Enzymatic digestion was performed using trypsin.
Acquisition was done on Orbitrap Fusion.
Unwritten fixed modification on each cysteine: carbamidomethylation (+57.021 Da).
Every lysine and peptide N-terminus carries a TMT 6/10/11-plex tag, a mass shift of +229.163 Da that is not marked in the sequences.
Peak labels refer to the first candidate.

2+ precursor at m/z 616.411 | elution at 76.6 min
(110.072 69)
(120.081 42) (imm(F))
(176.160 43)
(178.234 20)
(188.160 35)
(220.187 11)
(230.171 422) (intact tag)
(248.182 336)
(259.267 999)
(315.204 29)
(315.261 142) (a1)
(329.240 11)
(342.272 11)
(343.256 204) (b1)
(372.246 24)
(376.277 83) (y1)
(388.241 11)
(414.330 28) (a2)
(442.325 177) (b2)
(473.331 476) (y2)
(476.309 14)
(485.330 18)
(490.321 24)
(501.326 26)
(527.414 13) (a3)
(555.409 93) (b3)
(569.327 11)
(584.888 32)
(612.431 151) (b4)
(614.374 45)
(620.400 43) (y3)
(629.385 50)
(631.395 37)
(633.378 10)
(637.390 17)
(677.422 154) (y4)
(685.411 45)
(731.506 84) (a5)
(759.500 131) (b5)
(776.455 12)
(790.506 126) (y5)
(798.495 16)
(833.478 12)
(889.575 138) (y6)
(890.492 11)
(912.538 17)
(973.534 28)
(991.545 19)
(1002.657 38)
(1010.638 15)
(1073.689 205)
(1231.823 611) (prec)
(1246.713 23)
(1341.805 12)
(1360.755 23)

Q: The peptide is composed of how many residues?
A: A total of 7 residues.

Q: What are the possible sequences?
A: IVLGFPK
Est. probability: 0.99

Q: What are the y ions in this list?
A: y1, y2, y3, y4, y5 and y6.

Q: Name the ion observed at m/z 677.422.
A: It is y4 at m/z 677.422: the last 4 residues (GFPK), charge 1+.

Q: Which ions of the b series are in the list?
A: b1, b2, b3, b4 and b5.

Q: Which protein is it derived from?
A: Putative pre-16S rRNA nuclease (yrrK, O34634), residues 57 to 63.